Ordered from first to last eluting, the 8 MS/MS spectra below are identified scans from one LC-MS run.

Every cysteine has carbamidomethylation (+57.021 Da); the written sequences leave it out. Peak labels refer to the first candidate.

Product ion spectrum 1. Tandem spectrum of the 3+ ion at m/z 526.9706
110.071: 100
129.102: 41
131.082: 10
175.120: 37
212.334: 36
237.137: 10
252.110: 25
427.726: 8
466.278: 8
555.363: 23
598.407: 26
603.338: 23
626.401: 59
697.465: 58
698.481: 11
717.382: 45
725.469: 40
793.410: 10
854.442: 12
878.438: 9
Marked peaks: 175.12 -> y1 | 466.28 -> y3 | 603.34 -> y4 | 717.38 -> y5 | 854.44 -> y6 | 427.73 -> y6^2+ | 555.36 -> b5 | 626.40 -> b6 | 725.47 -> b7 | 598.41 -> a6 | 237.14 -> int VH | 252.11 -> int HN | 110.07 -> immonium H
Proposed sequence: RVLSVAVHNHYKR [very strong]

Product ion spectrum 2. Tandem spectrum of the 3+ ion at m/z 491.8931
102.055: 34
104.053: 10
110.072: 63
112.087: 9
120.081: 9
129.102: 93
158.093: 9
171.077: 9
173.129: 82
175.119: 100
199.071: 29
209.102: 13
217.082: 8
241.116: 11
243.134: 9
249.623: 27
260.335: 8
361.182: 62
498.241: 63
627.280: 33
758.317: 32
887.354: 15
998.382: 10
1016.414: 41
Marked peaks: 175.12 -> y1 | 361.18 -> y3 | 498.24 -> y4 | 249.62 -> y4^2+ | 627.28 -> y5 | 758.32 -> y6 | 887.35 -> y7 | 1016.41 -> y8 | 158.09 -> y1-17 | 998.38 -> y8-18 | 241.12 -> b2-17 | 199.07 -> int ES-18 | 209.10 -> int HA | 217.08 -> int ES | 243.13 -> int IE | 102.06 -> immonium E | 104.05 -> immonium M | 110.07 -> immonium H | 112.09 -> immonium R-17
Proposed sequence: KESIEEMEHADR [very strong]

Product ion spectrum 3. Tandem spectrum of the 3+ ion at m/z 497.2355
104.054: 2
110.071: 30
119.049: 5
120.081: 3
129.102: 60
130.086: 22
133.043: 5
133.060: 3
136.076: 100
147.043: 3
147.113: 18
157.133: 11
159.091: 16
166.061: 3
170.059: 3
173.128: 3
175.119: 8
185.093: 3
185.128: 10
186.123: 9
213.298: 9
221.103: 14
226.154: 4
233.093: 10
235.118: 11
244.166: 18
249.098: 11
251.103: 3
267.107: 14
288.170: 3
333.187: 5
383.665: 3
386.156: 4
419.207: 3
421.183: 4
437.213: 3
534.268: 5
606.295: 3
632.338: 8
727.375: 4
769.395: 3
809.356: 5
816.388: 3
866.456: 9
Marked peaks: 147.11 -> y1 | 333.19 -> y2 | 632.34 -> y5 | 769.40 -> y6 | 866.46 -> y7 | 606.30 -> y10^2+ | 129.10 -> y1-18 | 130.09 -> y1-17 | 251.10 -> a2 | 186.12 -> int GK | 226.15 -> int KP | 235.12 -> int PH | 421.18 -> int PHGE | 437.21 -> int HGEI | 534.27 -> int PHGEI | 110.07 -> immonium H | 133.04 -> immonium C(cam) | 136.08 -> immonium Y | 159.09 -> immonium W
Proposed sequence: YDCGKPHGEIWK [very strong]

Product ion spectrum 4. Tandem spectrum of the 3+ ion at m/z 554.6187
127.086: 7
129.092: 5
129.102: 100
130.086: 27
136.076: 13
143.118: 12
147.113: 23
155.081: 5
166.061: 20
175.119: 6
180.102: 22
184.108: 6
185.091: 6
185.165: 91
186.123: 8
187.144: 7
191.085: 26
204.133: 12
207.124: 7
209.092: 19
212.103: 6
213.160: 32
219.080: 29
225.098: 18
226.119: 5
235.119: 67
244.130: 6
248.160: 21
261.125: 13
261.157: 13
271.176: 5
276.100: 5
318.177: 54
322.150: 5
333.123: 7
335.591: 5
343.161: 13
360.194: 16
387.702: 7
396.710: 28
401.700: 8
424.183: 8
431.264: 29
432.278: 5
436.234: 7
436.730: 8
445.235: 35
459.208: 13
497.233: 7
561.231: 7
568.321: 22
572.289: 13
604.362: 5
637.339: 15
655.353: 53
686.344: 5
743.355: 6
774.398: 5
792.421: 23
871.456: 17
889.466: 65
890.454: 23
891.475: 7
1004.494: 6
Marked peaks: 147.11 -> y1 | 204.13 -> y2 | 261.16 -> y3 | 318.18 -> y4 | 431.26 -> y5 | 568.32 -> y6 | 655.35 -> y7 | 396.71 -> y8^2+ | 889.47 -> y9 | 445.24 -> y9^2+ | 1004.49 -> y10 | 213.16 -> b2 | 360.19 -> b3 | 129.10 -> y1-18 | 130.09 -> y1-17 | 186.12 -> y2-18 | 244.13 -> y3-17 | 637.34 -> y7-18 | 774.40 -> y8-18 | 387.70 -> y8-18^2+ | 871.46 -> y9-18 | 436.23 -> y9-18^2+ | 185.17 -> a2 | 191.09 -> int M[Oxidation]A-28 | 207.12 -> int PH-28 | 219.08 -> int M[Oxidation]A | 225.10 -> int HS | 235.12 -> int PH | 261.13 -> int IM[Oxidation] | 276.10 -> int M[Oxidation]AG | 322.15 -> int PHS | 333.12 -> int M[Oxidation]AGG | 343.16 -> int GGID | 459.21 -> int PHSH
Proposed sequence: VIM[Oxidation]AGGIDPHSHIGGGK [very strong]

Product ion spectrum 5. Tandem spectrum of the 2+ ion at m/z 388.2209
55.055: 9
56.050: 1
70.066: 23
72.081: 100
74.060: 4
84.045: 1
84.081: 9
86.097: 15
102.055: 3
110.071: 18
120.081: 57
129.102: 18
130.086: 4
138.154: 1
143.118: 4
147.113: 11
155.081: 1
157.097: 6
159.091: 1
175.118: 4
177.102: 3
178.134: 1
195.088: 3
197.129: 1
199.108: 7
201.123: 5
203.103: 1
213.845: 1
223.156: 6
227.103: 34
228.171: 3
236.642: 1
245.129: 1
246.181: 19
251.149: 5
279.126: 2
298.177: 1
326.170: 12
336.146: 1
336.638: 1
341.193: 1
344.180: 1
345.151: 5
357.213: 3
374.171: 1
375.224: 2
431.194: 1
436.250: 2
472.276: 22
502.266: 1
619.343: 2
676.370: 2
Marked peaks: 147.11 -> y1 | 246.18 -> y2 | 375.22 -> y3 | 472.28 -> y4 | 236.64 -> y4^2+ | 619.34 -> y5 | 676.37 -> y6 | 157.10 -> b2 | 130.09 -> y1-17 | 228.17 -> y2-18 | 357.21 -> y3-18 | 129.10 -> a2 | 199.11 -> int PE-28 | 227.10 -> int PE | 245.13 -> int FP | 326.17 -> int PEV | 374.17 -> int FPE | 431.19 -> int GFPE | 70.07 -> immonium P | 72.08 -> immonium V | 84.05 -> immonium E-18 | 84.08 -> immonium K-17 | 102.06 -> immonium E | 120.08 -> immonium F
Proposed sequence: VGFPEVK [very strong]

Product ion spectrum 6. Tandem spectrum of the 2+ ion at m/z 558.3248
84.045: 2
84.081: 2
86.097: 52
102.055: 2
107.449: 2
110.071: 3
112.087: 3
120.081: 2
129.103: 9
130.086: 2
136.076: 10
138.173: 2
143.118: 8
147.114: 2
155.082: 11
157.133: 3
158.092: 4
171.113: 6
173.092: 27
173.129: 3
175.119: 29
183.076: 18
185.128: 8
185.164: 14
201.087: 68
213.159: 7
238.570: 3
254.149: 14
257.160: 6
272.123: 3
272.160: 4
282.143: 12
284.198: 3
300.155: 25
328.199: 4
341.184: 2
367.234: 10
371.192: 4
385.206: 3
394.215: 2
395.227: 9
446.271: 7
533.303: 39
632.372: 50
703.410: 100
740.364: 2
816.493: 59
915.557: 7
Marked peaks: 175.12 -> y1 | 446.27 -> y4 | 533.30 -> y5 | 632.37 -> y6 | 703.41 -> y7 | 816.49 -> y8 | 915.56 -> y9 | 201.09 -> b2 | 300.16 -> b3 | 158.09 -> y1-17 | 257.16 -> y2-17 | 328.20 -> y3-17 | 183.08 -> b2-18 | 282.14 -> b3-18 | 395.23 -> b4-18 | 102.06 -> a1 | 173.09 -> a2 | 272.16 -> a3 | 143.12 -> int AV-28 | 157.13 -> int IA-28 | 171.11 -> int AV | 185.13 -> int IA | 185.16 -> int VI-28 | 213.16 -> int VI | 284.20 -> int AVI | 84.05 -> immonium E-18 | 86.10 -> immonium L/I | 112.09 -> immonium R-17
Proposed sequence: EAVIAVSTAVR [very strong]

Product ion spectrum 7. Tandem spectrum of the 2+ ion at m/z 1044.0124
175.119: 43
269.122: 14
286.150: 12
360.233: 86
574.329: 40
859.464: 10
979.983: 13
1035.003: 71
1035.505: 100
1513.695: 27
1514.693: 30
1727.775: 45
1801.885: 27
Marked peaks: 175.12 -> y1 | 360.23 -> y3 | 574.33 -> y5 | 859.46 -> y8 | 1801.89 -> y17 | 286.15 -> b2 | 1513.70 -> b14 | 1727.78 -> b16 | 269.12 -> b2-17 | 1035.00 -> prec-18^2+ | 1035.51 -> prec-17^2+ | 1514.69 -> b14 13C
Proposed sequence: ERPGESEVMNVIGDVDGKR [strong]

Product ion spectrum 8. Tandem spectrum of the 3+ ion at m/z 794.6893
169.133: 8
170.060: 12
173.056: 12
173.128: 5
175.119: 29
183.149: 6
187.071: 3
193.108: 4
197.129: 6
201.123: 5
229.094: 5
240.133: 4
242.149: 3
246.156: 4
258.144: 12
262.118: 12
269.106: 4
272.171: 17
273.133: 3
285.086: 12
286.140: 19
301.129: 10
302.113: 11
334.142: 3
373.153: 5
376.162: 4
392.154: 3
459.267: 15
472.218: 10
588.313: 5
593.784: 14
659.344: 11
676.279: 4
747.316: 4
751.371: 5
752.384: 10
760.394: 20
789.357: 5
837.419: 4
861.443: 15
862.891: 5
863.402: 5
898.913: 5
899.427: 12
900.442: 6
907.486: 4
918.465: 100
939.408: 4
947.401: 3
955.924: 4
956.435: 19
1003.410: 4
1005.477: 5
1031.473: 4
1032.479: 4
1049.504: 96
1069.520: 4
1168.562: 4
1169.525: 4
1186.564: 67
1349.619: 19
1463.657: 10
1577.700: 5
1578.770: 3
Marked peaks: 175.12 -> y1 | 246.16 -> y2 | 459.27 -> y4 | 588.31 -> y5 | 659.34 -> y6 | 760.39 -> y7 | 861.44 -> y8 | 918.47 -> y9 | 1049.50 -> y10 | 1186.56 -> y11 | 593.78 -> y11^2+ | 1349.62 -> y12 | 1463.66 -> y13 | 1577.70 -> y14 | 789.36 -> y14^2+ | 862.89 -> y15^2+ | 955.92 -> y17^2+ | 173.06 -> b2 | 286.14 -> b3 | 472.22 -> b4 | 900.44 -> y9-18 | 1032.48 -> y10-17 | 1168.56 -> y11-18 | 1169.53 -> y11-17 | 947.40 -> y17-17^2+ | 258.14 -> a3 | 187.07 -> int DA | 229.09 -> int NN | 262.12 -> int FN | 269.11 -> int HM | 273.13 -> int YH-28 | 301.13 -> int YH | 302.11 -> int WD | 373.15 -> int WDA | 376.16 -> int FNN | 392.15 -> int NNY
Proposed sequence: DGLWDAFNNYHMGTTAENVAR [very strong]

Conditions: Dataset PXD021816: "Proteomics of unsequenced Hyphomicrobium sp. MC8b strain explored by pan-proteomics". The analysed material came from Hyphomicrobium sp. MC8b. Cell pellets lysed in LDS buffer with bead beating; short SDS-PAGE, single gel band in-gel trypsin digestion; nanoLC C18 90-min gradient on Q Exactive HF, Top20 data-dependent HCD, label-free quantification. Sample details: strain: MC8b; material: cells; medium: mineral minimal medium; time: exponential phase; genome: PRJEB40967. The digestion used trypsin. Instrument | Q Exactive HF.